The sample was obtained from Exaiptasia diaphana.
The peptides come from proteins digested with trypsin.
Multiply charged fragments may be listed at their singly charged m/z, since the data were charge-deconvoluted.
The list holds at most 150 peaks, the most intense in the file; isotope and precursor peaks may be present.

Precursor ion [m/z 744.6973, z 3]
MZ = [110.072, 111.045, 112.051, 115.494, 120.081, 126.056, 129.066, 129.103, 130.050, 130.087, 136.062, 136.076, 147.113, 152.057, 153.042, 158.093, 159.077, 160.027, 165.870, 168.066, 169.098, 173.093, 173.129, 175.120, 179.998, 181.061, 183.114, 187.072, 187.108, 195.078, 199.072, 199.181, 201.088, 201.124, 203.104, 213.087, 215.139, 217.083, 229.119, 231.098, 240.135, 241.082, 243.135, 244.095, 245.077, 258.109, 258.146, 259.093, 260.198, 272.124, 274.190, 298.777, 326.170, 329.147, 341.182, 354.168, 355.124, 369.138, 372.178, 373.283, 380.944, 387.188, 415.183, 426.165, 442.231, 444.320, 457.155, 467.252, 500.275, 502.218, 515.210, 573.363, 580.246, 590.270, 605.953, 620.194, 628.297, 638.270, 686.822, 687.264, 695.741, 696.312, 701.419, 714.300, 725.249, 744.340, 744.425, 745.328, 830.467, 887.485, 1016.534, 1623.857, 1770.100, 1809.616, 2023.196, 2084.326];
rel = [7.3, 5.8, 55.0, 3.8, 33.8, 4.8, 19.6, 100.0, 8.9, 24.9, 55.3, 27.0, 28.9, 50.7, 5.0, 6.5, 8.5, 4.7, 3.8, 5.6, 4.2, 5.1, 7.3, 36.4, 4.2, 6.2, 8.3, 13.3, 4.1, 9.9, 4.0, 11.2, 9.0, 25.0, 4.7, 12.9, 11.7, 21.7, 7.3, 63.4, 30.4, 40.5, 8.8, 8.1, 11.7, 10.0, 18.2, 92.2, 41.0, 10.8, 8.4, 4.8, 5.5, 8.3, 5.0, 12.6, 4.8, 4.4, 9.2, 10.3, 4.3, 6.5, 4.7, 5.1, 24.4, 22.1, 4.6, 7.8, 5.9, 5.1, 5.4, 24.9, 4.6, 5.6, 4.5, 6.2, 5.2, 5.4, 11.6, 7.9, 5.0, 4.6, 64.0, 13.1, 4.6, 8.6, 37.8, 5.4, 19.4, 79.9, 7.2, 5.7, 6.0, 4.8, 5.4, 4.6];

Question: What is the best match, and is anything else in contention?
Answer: EEIIEKEEDTEGEGAEALIK (confidence 99%)

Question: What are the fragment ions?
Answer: [(129.103, "y1-H2O+"), (130.087, "y1-NH3+"), (147.113, "y1+"), (231.098, "a2+"), (241.082, "b2-H2O+"), (244.095, "int GEG"), (258.109, "int EGA"), (259.093, "b2+"), (260.198, "y2+"), (272.124, "int AEA"), (329.147, "int GAEA"), (354.168, "b3-H2O+"), (372.178, "b3+"), (373.283, "y3+"), (387.188, "int EKE"), (444.320, "y4+"), (467.252, "b4-H2O+"), (500.275, "int IEKE"), (502.218, "int KEED"), (573.363, "y5+"), (701.419, "y7+"), (830.467, "y8+"), (887.485, "y9+"), (1016.534, "y10+")]

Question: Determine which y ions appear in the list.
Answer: y1, y2, y3, y4, y5, y7, y8, y9 and y10.

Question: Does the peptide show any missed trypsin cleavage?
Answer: 1; cleavage was missed after K6.

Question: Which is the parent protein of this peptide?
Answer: Spectrin alpha chain (A0A913XIN2), residues 1412 to 1431.